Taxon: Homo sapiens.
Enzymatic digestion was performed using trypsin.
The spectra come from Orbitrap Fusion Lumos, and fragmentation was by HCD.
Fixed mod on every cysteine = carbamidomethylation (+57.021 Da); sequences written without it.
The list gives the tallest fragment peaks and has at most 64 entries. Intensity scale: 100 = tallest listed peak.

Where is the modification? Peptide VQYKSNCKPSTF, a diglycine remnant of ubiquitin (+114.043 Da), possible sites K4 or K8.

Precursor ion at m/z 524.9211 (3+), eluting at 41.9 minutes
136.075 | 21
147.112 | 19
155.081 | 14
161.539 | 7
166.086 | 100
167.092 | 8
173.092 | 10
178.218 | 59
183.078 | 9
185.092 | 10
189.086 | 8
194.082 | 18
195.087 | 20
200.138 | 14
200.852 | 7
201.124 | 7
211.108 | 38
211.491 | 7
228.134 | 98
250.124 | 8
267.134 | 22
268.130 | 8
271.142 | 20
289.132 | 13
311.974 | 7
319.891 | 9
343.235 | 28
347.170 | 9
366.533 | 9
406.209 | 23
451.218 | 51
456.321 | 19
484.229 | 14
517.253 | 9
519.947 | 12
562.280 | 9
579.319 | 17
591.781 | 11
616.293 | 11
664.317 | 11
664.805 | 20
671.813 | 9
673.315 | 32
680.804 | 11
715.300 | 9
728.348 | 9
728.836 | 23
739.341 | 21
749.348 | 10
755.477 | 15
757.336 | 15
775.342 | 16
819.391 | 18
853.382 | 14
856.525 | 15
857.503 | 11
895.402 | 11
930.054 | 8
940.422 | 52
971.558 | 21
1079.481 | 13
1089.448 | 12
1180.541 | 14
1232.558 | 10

y_5 at 579.319, y_6 at 739.341 and y_8 at 940.422: consistent with K4, not with K8. It is on K4, making the peptide VQYK[+114.0429]SNCKPSTF.

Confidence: 99%
Peak labels:
166.086 → y_1
267.134 → y_2
451.218 → y_4
579.319 → y_5
739.341 → y_6
853.382 → y_7
940.422 → y_8
591.781 → y_9++
673.315 → y_10++
228.134 → b_2
562.280 → y_5-NH3
664.317 → y_10-H2O++
664.805 → y_10-NH3++
728.348 → y_11-H2O++
728.836 → y_11-NH3++
211.108 → b_2-NH3
200.138 → a_2
185.092 → int(PS)
189.086 → int(ST)
289.132 → int(CK)
406.209 → int(YK[+114.0429])
136.075 → Imm-Y